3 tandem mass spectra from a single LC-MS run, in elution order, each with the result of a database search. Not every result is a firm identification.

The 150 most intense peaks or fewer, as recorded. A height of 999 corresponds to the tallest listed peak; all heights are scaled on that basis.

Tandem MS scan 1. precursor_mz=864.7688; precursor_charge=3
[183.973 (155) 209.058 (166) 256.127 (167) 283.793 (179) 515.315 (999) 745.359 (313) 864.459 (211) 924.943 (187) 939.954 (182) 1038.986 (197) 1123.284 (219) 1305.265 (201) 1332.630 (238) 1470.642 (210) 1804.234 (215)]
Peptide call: LDLEHHPDRPDWLTHVDPGTIK at M+1
Certainty: low
Other possibilities: nothing close
Annotated peaks: 515.315 y5, 745.359 b6, 1038.986 b17++, 256.127 internal PGT

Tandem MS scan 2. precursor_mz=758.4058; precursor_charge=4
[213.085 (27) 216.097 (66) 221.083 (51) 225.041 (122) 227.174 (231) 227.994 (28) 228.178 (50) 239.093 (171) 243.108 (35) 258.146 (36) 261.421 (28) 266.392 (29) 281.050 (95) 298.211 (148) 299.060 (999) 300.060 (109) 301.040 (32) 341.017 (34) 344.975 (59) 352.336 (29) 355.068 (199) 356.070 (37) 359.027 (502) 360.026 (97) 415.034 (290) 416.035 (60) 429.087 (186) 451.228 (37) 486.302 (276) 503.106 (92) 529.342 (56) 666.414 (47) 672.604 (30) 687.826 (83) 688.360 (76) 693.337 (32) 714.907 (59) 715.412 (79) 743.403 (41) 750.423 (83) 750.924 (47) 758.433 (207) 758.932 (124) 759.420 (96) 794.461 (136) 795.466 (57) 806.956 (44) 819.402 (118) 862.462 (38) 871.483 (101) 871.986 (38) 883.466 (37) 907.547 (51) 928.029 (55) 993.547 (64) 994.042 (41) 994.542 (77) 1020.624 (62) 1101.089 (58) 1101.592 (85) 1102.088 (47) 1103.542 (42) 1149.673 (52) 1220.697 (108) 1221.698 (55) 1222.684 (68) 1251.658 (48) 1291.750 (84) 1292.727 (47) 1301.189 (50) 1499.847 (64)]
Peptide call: IIAMTGGGQSQMIEIAHAAELLGAHQILR at M+1
Certainty: high
Other possibilities: nothing close
Annotated peaks: 529.342 y4, 666.414 y5, 794.461 y7, 907.547 y8, 1020.624 y9, 1149.673 y10, 1220.697 y11, 1291.750 y12, 714.907 y13++, 1499.847 y14, 750.423 y14++, 806.956 y15++, 871.483 y16++, 928.029 y17++, 993.547 y18++, 1101.089 y20++, 1301.189 y25++, 227.174 b2, 298.211 b3, 216.097 internal TGG, 243.108 internal GGQ, 451.228 internal EIAH, 228.178 b2 M+1, 715.412 y13++ M+1, 750.924 y14++ M+1, 795.466 y7 M+1, 871.986 y16++ M+1, 994.042 y18++ M+1, 994.542 y18++ M+2, 1101.592 y20++ M+1, 1102.088 y20++ M+2, 1221.698 y11 M+1

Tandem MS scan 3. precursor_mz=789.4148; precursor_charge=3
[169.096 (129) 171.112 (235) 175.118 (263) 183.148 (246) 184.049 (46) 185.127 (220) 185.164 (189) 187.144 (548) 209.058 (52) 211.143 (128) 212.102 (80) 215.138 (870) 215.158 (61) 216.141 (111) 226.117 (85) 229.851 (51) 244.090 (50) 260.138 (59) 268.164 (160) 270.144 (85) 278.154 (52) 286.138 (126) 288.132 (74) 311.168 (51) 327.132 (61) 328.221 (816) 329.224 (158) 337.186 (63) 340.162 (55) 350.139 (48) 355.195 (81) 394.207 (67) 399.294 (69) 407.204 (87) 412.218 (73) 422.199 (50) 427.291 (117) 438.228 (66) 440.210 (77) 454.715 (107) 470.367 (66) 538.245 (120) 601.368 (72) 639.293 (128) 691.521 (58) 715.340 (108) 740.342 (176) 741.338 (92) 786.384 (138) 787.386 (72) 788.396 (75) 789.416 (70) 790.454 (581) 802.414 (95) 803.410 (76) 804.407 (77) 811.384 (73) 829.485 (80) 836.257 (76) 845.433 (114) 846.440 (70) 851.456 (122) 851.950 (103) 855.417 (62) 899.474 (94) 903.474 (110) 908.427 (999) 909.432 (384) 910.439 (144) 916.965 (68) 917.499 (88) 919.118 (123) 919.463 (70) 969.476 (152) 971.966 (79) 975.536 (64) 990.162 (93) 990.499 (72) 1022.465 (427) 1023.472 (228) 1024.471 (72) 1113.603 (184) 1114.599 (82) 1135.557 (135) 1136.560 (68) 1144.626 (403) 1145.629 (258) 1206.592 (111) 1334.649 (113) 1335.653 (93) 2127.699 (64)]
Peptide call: TLLVPLGSTM(ox)QALNPATTMMTR at M+3
Certainty: fairly high
Other possibilities: nothing close
Annotated peaks: 175.118 y1, 407.204 y3, 538.245 y4, 639.293 y5, 740.342 y6, 811.384 y7, 908.427 y8, 454.715 y8++, 1022.465 y9, 1135.557 y10, 1206.592 y11, 1334.649 y12, 215.138 b2, 328.221 b3, 427.291 b4, 187.144 a2, 399.294 a4, 169.096 internal PA, 171.112 internal LG, 183.148 internal PL-CO, 185.127 internal AL, 211.143 internal PL, 212.102 internal NP, 268.164 internal PLG, 270.144 internal PAT, 355.195 internal PLGS, 216.141 b2 M+1, 329.224 b3 M+1, 909.432 y8 M+1, 910.439 y8 M+2, 1023.472 y9 M+1, 1024.471 y9 M+2, 1136.560 y10 M+1, 1335.653 y12 M+1

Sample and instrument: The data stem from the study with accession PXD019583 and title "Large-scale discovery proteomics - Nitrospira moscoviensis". The sample was obtained from Nitrospira moscoviensis. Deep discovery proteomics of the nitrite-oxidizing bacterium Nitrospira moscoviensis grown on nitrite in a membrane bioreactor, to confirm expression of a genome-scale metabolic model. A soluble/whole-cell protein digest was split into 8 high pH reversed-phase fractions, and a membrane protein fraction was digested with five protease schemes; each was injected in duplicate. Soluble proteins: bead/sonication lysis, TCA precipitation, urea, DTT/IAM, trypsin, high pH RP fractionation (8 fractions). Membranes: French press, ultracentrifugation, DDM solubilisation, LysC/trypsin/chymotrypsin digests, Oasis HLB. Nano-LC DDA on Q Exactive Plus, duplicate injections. Peptides were generated by digestion with trypsin.